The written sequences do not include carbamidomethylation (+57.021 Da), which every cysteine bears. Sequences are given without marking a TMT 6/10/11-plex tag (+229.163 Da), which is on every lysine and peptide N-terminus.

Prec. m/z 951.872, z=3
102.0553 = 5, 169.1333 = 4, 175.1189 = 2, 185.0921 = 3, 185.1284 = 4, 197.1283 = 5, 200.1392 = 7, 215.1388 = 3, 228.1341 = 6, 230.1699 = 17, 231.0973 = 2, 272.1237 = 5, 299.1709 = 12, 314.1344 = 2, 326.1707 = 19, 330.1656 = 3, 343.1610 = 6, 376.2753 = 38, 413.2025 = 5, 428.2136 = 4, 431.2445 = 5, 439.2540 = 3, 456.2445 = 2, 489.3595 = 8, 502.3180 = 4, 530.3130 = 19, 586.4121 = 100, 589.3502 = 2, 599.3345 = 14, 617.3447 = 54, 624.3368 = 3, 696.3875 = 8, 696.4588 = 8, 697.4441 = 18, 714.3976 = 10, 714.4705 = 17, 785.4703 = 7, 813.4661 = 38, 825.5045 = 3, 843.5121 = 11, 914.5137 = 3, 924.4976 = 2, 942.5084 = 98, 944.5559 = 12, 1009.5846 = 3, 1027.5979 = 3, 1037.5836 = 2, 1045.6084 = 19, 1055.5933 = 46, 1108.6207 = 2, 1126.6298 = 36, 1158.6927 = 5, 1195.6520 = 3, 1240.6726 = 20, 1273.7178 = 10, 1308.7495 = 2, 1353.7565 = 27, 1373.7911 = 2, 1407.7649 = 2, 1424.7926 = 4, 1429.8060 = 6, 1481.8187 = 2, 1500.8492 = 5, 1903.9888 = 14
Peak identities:
  376.2753 y1+
  489.3595 y2+
  586.4121 y3+
  714.4705 y4+
  843.5121 y5+
  944.5559 y6+
  1045.6084 y7+
  1158.6927 y8+
  1273.7178 y9+
  1429.8060 y11+
  1500.8492 y12+
  431.2445 b3+
  530.3130 b4+
  617.3447 b5+
  714.3976 b6+
  813.4661 b7+
  942.5084 b8+
  1055.5933 b9+
  1126.6298 b10+
  1240.6726 b11+
  1353.7565 b12+
  1424.7926 b13+
  1481.8187 b14+
  696.4588 y4-H2O+
  697.4441 y4-NH3+
  825.5045 y5-H2O+
  1027.5979 y7-H2O+
  599.3345 b5-H2O+
  696.3875 b6-H2O+
  924.4976 b8-H2O+
  1037.5836 b9-H2O+
  1108.6207 b10-H2O+
  1407.7649 b13-NH3+
  502.3180 a4+
  589.3502 a5+
  785.4703 a7+
  914.5137 a8+
  169.1333 PV-CO internal
  185.0921 SP internal
  185.1284 LA internal
  197.1283 PV internal
  200.1392 NI-CO internal
  215.1388 IT internal
  228.1341 NI internal
  231.0973 TE internal
  272.1237 GVD internal
  299.1709 LAN internal
  326.1707 PVE internal
  330.1656 DIT internal
  343.1610 AGVD internal
  413.2025 SPVE internal
  428.2136 ELAN internal
  439.2540 PVEL internal
  624.3368 PVELAN internal
  102.0553 imm E
  230.1699 whole tag
Assignment: GGSVSPVELANIAGVDITTEQPLK
Match confidence: 0.99
Modifications: only the fixed ones | Formula: C120[13C]8H215N29[15N]2O41 | Monoisotopic mass: 2852.5901 Da | Explained intensity: 96% | Bond coverage: 21 of 23 | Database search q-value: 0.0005 | Neutral mass: 2852.594 Da

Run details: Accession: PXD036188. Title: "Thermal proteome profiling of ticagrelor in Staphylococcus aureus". Source species: Staphylococcus aureus. Two-dimensional thermal proteome profiling (temperature and ticagrelor concentration) was used to find proteins whose stability or abundance changes when Staphylococcus aureus lysate or live cells are exposed to the antiplatelet drug ticagrelor. This was part of a study of drug combinations in Gram-positive bacteria, where ticagrelor synergised with cationic antibiotics. Experimental condition: tmt mix: ticagrelor doses and temperatures (2D thermal proteome profiling). The digestion used trypsin. Data acquired on Q Exactive.